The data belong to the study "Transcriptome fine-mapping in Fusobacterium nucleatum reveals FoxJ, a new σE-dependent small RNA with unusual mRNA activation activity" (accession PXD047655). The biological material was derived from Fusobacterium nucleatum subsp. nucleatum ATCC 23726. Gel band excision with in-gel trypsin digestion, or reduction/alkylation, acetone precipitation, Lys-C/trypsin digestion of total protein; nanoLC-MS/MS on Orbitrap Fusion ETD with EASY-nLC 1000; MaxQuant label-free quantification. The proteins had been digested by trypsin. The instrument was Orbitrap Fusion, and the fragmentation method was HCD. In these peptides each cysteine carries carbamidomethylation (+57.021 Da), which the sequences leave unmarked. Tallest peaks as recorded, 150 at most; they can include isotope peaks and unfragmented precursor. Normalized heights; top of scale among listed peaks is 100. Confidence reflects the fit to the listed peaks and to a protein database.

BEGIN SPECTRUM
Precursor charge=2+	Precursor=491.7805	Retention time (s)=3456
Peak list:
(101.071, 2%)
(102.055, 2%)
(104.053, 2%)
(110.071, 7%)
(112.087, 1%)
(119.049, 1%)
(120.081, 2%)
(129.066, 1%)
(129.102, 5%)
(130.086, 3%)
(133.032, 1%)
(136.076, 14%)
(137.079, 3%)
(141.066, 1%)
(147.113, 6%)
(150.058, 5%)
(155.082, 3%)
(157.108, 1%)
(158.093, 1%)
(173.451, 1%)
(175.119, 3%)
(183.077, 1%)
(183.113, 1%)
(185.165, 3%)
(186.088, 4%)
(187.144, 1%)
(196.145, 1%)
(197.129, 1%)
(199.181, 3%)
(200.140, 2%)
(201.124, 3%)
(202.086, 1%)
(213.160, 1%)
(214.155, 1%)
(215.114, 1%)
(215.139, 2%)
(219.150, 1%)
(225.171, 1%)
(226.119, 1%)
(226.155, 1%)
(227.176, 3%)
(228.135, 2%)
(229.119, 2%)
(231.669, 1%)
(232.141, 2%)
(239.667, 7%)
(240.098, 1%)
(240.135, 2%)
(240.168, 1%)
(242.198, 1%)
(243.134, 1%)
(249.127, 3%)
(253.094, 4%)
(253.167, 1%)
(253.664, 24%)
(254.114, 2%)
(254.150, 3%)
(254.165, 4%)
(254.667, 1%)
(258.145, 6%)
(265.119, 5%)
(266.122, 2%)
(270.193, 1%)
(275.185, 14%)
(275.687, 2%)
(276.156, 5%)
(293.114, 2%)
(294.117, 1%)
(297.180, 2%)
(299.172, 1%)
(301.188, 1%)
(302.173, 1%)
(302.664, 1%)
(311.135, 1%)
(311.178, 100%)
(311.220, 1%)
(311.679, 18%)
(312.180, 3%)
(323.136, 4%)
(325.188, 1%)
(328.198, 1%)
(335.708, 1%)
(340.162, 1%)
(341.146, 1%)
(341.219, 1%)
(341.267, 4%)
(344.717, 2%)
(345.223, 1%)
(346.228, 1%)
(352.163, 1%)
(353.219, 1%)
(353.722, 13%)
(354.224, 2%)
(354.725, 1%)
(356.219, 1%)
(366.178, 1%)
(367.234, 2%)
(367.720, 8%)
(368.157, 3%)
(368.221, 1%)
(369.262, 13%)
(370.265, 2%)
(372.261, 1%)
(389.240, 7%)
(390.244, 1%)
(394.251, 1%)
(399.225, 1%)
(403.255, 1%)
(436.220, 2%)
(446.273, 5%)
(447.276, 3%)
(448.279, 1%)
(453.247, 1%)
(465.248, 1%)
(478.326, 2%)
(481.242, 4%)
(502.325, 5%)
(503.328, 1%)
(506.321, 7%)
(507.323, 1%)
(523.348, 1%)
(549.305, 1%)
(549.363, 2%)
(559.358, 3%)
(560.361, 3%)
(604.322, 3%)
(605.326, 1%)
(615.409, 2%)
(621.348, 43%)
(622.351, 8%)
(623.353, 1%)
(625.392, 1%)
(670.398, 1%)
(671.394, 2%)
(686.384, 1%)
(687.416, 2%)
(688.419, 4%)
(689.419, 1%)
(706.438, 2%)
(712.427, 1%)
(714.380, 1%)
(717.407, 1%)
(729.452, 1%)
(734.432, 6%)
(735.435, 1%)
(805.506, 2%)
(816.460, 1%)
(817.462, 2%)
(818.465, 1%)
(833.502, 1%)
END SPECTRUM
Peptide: RLVHDLVM
P(correct): 98%
Alternatives: nothing close
PTMs: none; Chemical formula: C43H75N13O11S; Calculated mass: 981.5430 Da; Mass error: +3.5 ppm; Bonds covered: 6 of 7; Protein's organism: Fusobacterium nucleatum; Specificity: one end was not made by the enzyme; Residues the ladder does not order: R1-L2
Assignments: b5^2 311.178, b5 621.348, b4^2 253.664, b5^2 13C 311.679, b3 369.262, b5 13C 622.351, b6^2 367.720, imm(H) 110.071, b4 506.321, b6 734.432, y1 150.058, internal HD 253.094, a3 341.267, b4^2 13C 254.165, b5^2 13C2 312.180, y2 249.127, internal DL-CO 201.124, internal LV-CO 185.165, b5-NH3 604.322, a4 478.326, a7 805.506, internal DL 229.119, b3 13C 370.265, imm(M) 104.053, a6 706.438, b6^2 13C 368.221, b2 270.193, b6 13C 735.435, b5 13C2 623.353, b4 13C 507.323, b5-NH3^2 302.664, internal HDL 366.178, internal LV 213.160, b2-NH3 253.167, b4^2 13C2 254.667, b5-H2O^2 302.173, imm(R-NH3) 112.087, a2 242.198, internal VHD 352.163, internal LVHD 465.248, b7 833.502, b6-NH3 717.407, b5-NH3 13C 605.326